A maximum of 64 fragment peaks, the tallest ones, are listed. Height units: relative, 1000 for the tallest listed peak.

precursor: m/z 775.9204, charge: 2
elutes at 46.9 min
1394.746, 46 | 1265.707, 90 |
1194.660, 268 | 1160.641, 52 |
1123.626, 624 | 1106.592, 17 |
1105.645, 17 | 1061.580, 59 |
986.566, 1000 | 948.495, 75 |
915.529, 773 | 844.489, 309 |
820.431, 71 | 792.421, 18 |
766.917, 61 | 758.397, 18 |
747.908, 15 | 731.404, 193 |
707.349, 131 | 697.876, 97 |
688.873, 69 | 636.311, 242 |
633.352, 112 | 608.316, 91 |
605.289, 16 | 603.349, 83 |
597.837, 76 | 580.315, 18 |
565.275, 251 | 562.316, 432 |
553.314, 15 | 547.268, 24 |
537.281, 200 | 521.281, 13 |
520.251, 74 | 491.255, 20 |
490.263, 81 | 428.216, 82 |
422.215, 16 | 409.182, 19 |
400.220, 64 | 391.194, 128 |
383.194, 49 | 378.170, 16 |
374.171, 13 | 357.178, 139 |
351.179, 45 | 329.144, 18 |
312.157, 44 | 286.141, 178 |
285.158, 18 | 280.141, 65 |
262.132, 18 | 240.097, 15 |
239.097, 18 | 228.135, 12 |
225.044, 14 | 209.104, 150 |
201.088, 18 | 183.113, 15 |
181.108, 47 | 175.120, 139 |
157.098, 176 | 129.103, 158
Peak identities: 129.103 (a2), 157.098 (b2), 175.120 (y1), 181.108 (AH-CO internal), 201.088 (EA internal), 209.104 (AH internal), 280.141 (AAH internal), 286.141 (b3), 351.179 (AAHA internal), 357.178 (b4), 374.171 (y3-NH3), 391.194 (y3), 400.220 (a5), 409.182 (EAAH internal), 428.216 (b5), 490.263 (y4), 537.281 (a6), 547.268 (b6-H2O), 553.314 (y10-H2O 2+), 562.316 (y10 2+), 565.275 (b6), 597.837 (y11 2+), 603.349 (y5), 608.316 (a7), 633.352 (y12 2+), 636.311 (b7), 697.876 (y13 2+), 707.349 (b8), 731.404 (y6), 766.917 (parent-H2O 2+), 820.431 (b9), 844.489 (y7), 915.529 (y8), 948.495 (b10), 986.566 (y9), 1061.580 (b11), 1106.592 (y10-NH3), 1123.626 (y10), 1160.641 (b12), 1194.660 (y11), 1265.707 (y12), 1394.746 (y13)
Likeliest peptide: GVEAAHAALQIVSER 99%
Mods: none; Calculated mass: 1549.8213 Da; Matched intensity: 93%; Cleavages seen: 12 of 14; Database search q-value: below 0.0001; From protein: 6,7-dimethyl-8-ribityllumazine synthase 2 (ribH2, P61711); Organism: Brucella abortus; Order taken from the database: G1-V2, S13-E14

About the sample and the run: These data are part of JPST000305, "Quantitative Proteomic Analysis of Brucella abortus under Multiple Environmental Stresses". Sample: Brucella abortus. Enzyme: trypsin. Mass spectrometer used: Q Exactive.